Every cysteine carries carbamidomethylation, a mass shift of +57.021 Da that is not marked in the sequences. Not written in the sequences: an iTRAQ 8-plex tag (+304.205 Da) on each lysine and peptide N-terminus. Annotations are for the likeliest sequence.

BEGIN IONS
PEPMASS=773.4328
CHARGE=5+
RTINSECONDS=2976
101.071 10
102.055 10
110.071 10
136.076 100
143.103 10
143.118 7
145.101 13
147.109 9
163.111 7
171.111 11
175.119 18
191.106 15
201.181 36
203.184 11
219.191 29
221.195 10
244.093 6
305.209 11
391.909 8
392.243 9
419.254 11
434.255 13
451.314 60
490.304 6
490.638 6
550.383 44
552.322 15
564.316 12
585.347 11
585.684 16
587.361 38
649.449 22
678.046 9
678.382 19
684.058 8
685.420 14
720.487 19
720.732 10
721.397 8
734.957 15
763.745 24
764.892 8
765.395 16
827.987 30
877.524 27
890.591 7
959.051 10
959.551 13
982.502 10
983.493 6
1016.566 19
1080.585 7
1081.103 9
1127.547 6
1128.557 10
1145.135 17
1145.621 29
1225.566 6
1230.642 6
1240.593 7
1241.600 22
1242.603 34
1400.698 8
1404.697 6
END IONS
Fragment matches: {"y1 +K": 451.31, "y2 +V": 550.38, "y3 +V": 649.45, "y4 +A": 720.49, "y6 +AV": 890.59, "b1 +E": 434.26, "b5^2+": 587.36, "b5^3+": 391.91, "b7^2+ +PV": 685.42, "b8^2+ +V": 734.96, "b8^3+": 490.30, "b10^2+ +GE": 827.99, "b10^3+": 552.32, "b11^2+ +V": 877.52, "b11^3+": 585.35, "b12^2+ +Y": 959.05, "b13^2+ +D": 1016.57, "b13^3+": 678.05, "b14^2+ +Q": 1080.59, "b14^3+": 720.73, "b15^3+ +E": 763.75, "int GL-CO": 143.12, "int GL": 171.11, "int DQ": 244.09, "imm. Q": 101.07, "imm. E": 102.06, "imm. H": 110.07, "imm. Y": 136.08, "tag ion": 305.21, "b5^3+ 13C": 392.24, "b8^3+ 13C": 490.64, "b11^3+ 13C": 585.68, "b13^3+ 13C": 678.38, "b12^2+ 13C": 959.55}
Candidate: EHGLKPVVGEVYDQEIGTSYYAVAVVK, 99%
Mods: only the fixed ones; Elemental formula: C156[13C]21H280N41[15N]3O51; Precursor mass error: -0.2 ppm; Share of listed intensity explained: 61%; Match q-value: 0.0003; Stretches of unproven order: H2-K5, P6-V7, G9-E10, I16-Y21, A22-V23

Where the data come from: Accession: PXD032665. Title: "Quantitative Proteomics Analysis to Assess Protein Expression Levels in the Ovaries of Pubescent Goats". Derived from Capra hircus. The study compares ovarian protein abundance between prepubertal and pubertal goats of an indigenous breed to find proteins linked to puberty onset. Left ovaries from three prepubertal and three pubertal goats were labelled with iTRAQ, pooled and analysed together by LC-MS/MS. Sample conditions: strain: Anhui white goat; material: ovary; itraq mix: prepubertal and pubertal ovaries. The protease here was trypsin. The data come from Q Exactive HF.